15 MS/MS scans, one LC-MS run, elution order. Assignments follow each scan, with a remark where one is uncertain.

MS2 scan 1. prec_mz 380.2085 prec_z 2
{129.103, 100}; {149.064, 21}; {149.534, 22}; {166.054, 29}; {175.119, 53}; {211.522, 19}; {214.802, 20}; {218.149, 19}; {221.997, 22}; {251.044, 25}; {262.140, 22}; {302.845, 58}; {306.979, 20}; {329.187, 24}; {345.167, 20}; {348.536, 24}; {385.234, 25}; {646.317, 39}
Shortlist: unidentified
Precursor neutral mass: 758.402 Da

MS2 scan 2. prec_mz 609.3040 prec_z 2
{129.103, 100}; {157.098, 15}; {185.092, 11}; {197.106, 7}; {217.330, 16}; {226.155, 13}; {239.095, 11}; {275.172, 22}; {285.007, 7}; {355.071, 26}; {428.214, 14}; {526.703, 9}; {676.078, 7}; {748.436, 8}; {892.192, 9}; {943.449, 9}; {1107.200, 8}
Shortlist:
1. KVEEAQEEQK, probability 0.60
Precursor neutral mass: 1216.593 Da
Fragment matches:
ion	m/z
y2	275.17
b8	943.45
y1-H2O	129.10

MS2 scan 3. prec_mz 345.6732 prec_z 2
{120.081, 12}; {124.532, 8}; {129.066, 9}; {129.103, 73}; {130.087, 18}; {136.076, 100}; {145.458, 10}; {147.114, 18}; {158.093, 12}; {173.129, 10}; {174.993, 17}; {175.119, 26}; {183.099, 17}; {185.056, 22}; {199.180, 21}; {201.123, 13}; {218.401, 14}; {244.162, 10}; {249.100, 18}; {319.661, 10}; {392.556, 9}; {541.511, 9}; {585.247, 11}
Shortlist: no reliable match
Precursor neutral mass: 689.332 Da

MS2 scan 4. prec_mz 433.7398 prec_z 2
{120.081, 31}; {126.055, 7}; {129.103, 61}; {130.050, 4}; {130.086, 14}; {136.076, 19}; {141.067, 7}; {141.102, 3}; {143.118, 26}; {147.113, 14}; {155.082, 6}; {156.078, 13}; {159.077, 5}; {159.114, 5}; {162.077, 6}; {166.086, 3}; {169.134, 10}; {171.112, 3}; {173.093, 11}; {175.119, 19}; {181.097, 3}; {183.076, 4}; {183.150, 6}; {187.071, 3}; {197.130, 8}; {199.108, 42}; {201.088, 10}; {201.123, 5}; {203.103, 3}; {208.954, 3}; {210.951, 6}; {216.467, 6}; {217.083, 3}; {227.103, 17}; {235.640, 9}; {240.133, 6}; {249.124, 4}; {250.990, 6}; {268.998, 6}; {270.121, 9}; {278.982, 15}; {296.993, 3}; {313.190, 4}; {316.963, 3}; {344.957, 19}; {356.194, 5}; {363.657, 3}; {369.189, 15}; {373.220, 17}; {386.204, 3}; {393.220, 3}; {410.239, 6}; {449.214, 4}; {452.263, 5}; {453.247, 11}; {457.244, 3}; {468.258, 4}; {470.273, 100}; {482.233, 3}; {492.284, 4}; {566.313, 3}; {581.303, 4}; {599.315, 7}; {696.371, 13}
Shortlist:
1. K(ac)PEPTPR, probability 0.65
2. (ac)-KPEPTPR, probability 0.25
The site of the modification is ambiguous.
Source protein: Guanine nucleotide exchange factor, putative (AFUA_3G12430, Q4WYB3)
Precursor neutral mass: 865.465 Da
Fragment matches (first sequence):
ion	m/z
y1	175.12
y3	373.22
y4	470.27
y4^2	235.64
y5	599.32
y6	696.37
y3-NH3	356.19
y4-H2O	452.26
y4-NH3	453.25
y5-H2O	581.30
a1	143.12

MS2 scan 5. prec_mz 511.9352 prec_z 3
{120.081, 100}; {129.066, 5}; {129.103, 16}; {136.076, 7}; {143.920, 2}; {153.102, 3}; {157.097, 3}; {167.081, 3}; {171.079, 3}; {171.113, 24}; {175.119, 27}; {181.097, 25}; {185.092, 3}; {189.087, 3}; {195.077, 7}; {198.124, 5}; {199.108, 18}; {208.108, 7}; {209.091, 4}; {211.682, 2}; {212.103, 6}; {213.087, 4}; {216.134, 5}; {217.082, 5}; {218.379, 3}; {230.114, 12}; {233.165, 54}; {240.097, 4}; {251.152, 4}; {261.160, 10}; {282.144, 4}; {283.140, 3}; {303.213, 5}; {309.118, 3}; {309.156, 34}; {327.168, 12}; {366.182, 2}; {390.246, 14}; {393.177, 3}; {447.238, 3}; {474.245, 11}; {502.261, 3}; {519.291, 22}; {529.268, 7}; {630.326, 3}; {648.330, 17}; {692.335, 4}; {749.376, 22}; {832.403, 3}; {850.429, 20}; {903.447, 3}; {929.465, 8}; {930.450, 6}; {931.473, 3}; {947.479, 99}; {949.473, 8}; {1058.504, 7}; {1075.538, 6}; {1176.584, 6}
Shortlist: unknown
Precursor neutral mass: 1532.784 Da

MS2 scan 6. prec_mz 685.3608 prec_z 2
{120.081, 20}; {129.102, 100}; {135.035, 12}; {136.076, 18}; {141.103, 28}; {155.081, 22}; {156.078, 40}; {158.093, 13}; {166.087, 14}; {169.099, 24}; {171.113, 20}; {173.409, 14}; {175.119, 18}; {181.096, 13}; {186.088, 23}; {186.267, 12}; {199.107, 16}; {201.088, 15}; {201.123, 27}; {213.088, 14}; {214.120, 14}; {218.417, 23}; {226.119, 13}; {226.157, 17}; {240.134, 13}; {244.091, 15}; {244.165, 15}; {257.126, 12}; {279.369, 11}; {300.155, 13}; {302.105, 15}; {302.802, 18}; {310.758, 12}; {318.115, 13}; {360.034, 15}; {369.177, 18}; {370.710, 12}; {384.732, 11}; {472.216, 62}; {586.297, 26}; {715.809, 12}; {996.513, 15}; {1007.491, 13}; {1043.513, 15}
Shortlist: no reliable match
Precursor neutral mass: 1368.707 Da

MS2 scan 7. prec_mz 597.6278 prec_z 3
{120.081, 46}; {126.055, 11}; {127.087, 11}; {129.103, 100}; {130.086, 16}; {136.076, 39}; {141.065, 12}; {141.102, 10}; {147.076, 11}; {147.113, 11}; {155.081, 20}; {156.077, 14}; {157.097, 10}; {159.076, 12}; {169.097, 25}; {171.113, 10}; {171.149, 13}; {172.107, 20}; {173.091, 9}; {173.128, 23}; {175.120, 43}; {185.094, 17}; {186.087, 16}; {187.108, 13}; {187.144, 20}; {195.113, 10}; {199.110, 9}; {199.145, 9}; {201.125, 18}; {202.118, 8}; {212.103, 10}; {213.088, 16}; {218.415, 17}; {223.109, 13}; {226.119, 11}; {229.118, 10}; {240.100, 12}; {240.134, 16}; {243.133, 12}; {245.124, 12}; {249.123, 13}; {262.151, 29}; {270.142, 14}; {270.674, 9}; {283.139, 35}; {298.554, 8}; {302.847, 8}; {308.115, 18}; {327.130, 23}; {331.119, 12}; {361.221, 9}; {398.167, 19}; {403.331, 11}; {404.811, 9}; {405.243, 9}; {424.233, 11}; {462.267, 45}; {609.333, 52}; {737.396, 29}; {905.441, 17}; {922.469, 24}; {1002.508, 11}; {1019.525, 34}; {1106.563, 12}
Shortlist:
1. VSTPDNASPGQQFTVSR, probability 0.99
Backbone bonds with an ion: 10 of 16
Precursor neutral mass: 1789.862 Da
Fragment matches:
ion	m/z
y1	175.12
y2	262.15
y3	361.22
y4	462.27
y5	609.33
y6	737.40
y8	922.47
y9	1019.53
y10	1106.56
b2	187.11
y2-NH3	245.12
y3-H2O^2	172.11
y7-H2O^2	424.23
y8-NH3	905.44
y9-NH3	1002.51
b2-H2O	169.10
b3-H2O	270.14
internal PGQ	283.14
internal PDN	327.13
internal PDNA	398.17
imm(F)	120.08

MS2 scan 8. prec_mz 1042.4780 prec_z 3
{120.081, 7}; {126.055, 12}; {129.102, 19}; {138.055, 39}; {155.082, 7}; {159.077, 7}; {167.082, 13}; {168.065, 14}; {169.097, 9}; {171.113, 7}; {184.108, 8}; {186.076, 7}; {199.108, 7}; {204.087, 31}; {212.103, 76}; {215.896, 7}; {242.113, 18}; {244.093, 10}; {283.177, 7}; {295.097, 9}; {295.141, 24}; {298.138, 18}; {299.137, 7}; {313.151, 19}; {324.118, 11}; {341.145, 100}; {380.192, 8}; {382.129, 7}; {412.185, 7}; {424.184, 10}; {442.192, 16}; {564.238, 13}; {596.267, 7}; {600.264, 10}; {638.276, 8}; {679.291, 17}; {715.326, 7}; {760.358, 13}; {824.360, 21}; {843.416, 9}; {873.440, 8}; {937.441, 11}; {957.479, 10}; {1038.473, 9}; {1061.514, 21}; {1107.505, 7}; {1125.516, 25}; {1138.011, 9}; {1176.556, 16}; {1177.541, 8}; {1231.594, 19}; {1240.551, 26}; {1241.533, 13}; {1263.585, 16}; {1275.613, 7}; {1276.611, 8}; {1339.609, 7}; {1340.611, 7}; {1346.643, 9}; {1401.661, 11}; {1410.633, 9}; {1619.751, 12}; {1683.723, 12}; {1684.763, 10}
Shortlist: no peptide assigned
Precursor neutral mass: 3124.412 Da

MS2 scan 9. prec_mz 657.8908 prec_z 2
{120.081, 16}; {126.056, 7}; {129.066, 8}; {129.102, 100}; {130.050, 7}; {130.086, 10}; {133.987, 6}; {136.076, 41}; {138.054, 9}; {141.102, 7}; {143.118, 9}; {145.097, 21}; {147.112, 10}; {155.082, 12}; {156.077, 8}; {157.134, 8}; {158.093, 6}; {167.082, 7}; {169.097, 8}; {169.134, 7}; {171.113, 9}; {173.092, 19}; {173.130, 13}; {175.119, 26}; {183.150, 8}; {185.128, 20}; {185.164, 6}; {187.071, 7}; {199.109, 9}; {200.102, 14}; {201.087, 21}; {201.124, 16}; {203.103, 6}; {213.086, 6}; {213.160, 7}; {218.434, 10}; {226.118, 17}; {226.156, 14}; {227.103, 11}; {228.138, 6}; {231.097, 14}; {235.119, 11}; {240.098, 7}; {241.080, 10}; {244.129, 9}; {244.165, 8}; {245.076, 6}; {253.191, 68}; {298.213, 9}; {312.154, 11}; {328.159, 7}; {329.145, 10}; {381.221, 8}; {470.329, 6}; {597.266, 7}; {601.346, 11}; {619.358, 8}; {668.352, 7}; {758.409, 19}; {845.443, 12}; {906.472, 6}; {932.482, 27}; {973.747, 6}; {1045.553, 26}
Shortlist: none found
Precursor neutral mass: 1313.767 Da

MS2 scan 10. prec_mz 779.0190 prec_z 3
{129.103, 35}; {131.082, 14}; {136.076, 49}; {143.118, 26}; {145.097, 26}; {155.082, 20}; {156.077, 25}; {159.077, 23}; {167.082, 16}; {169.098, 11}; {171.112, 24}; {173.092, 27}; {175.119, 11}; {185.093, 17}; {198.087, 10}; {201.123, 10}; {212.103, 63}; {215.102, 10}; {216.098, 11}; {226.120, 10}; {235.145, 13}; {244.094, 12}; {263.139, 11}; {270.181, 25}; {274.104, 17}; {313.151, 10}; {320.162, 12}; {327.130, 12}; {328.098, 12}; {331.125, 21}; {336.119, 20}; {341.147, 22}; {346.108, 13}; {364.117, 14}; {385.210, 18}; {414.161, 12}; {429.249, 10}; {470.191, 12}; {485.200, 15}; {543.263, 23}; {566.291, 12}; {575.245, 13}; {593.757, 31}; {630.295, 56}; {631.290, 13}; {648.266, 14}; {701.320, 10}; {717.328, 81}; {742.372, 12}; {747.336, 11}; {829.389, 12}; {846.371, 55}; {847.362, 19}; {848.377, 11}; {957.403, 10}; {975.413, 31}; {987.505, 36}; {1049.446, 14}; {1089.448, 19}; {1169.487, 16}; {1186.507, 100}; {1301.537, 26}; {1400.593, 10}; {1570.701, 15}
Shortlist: not identified
Precursor neutral mass: 2334.035 Da

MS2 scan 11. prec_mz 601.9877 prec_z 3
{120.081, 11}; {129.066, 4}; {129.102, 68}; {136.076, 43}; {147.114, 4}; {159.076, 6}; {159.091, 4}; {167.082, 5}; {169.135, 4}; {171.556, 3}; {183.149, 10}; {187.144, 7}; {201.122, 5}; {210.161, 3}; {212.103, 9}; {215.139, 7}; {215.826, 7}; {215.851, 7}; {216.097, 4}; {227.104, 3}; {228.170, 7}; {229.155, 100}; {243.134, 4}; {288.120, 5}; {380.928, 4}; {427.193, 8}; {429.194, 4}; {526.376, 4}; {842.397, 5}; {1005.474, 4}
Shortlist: no peptide assigned
Precursor neutral mass: 1802.941 Da

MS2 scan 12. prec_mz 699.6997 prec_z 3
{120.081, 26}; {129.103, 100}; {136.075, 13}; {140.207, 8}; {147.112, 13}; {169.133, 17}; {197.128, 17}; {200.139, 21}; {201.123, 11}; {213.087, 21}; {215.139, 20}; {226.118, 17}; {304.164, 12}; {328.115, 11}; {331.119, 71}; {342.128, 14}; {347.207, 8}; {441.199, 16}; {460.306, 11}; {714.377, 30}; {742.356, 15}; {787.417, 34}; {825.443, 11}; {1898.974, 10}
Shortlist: unknown
Precursor neutral mass: 2096.077 Da

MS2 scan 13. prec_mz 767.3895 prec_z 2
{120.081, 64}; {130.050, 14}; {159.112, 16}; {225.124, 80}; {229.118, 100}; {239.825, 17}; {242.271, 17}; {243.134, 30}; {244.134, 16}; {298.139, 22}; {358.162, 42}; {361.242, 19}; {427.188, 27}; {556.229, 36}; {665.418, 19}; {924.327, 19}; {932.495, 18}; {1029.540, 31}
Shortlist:
1. (ac)-SIDFPAEEELTLK, probability 0.45
2. (ac)-SIDFPAEEEITLK, probability 0.45
The I/L forms fit the peaks equally well.
Precursor neutral mass: 1532.764 Da
Fragment matches (first sequence):
ion	m/z
y3	361.24
y8	932.50
y9	1029.54
b1	130.05
b2	243.13
b3	358.16
b2-H2O	225.12
internal ID	229.12
internal PAE	298.14
internal PAEEE	556.23
imm(F)	120.08

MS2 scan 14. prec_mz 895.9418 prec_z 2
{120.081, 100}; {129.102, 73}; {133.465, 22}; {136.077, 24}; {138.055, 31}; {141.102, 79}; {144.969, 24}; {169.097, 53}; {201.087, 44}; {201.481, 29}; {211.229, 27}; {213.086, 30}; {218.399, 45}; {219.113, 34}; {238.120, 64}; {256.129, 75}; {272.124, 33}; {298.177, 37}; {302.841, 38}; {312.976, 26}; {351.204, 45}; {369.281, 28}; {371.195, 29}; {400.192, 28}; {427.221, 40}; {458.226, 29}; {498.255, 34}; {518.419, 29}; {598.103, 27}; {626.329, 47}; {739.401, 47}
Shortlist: no confident match
Precursor neutral mass: 1789.869 Da

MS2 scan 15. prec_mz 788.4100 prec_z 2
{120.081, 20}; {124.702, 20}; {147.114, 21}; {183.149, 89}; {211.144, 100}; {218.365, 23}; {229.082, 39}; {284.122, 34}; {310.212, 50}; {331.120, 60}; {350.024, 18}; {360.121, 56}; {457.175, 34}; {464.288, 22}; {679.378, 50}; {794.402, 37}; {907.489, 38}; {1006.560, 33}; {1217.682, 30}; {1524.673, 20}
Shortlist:
1. (ac)-ADMPIVLDGGTGFLK, probability 0.99
Backbone bonds with an ion: 9 of 14
Precursor neutral mass: 1574.805 Da
Fragment matches:
ion	m/z
y1	147.11
y4	464.29
y7	679.38
y8	794.40
y9	907.49
y10	1006.56
b2	229.08
b3	360.12
b4	457.18
internal PI-CO	183.15
internal PI	211.14
internal PIV	310.21
imm(F)	120.08

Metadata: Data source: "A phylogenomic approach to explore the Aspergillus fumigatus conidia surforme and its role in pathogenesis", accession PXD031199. Sample details: material: conidial surface peptides (trypsin shaving); medium: potato dextrose agar. The peptides result from digestion with trypsin. Instrument of acquisition: Q Exactive HF.